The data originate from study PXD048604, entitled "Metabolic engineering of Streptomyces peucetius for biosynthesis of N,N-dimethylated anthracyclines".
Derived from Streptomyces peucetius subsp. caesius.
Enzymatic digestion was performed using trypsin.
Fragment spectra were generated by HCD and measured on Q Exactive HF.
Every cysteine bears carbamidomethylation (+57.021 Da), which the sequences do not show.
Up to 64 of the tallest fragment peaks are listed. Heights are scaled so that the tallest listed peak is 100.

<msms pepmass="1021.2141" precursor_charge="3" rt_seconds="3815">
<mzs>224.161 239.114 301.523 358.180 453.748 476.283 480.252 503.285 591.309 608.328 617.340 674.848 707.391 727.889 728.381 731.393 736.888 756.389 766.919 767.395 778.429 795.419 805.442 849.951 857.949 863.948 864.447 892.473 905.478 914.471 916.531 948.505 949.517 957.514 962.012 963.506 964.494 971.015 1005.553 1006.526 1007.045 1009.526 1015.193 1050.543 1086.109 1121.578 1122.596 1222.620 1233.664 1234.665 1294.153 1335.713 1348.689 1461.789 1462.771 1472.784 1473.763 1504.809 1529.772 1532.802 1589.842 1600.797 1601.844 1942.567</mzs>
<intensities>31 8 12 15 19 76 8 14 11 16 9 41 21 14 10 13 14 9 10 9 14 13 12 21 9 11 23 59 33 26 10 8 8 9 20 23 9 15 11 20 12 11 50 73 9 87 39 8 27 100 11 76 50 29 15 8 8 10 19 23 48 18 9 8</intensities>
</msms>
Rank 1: SNRHIVAQVIDDIAGHTLASASTLDTSIR
Chance of being right: 0.90
Chemical formula: C129H217N41O45
Calculated monoisotopic mass: 3060.5952 Da
Protein: Large ribosomal subunit protein uL18 (rplR, A0ABY6IA56)
Protein positions: 43-71
Taxon: Streptomyces peucetius
Observed mass: 3060.620 Da
Order not fixed by the main ion series: S1-R3, H4-I5, I10-D11, T23-L24, T26-R29
Ions assigned:
- y4, 476.28
- y5, 591.31
- y7, 805.44
- y8, 892.47
- y9, 963.51
- y10, 1050.54
- y11, 1121.58
- y12, 1234.67
- y13, 1335.71
- y14, 1472.78
- y14^2+, 736.89
- y15, 1529.77
- y16, 1600.80
- b3, 358.18
- b5, 608.33
- b6, 707.39
- b7, 778.43
- b8^2+, 453.75
- b9, 1005.55
- b9^2+, 503.29
- b11, 1233.66
- b11^2+, 617.34
- b12, 1348.69
- b12^2+, 674.85
- b13, 1461.79
- b13^2+, 731.39
- b14, 1532.80
- b14^2+, 766.92
- b15, 1589.84
- b15^2+, 795.42
- b16^2+, 863.95
- b17^2+, 914.47
- b18^2+, 971.02
- b19^2+, 1006.53
- y14-H2O^2+, 727.89
- y14-NH3^2+, 728.38
- y15-H2O^2+, 756.39
- b17-H2O^2+, 905.48
- b18-H2O^2+, 962.01
- precursor-H2O^3+, 1015.19
- int. HT, 239.11
- b16^2+ M+1, 864.45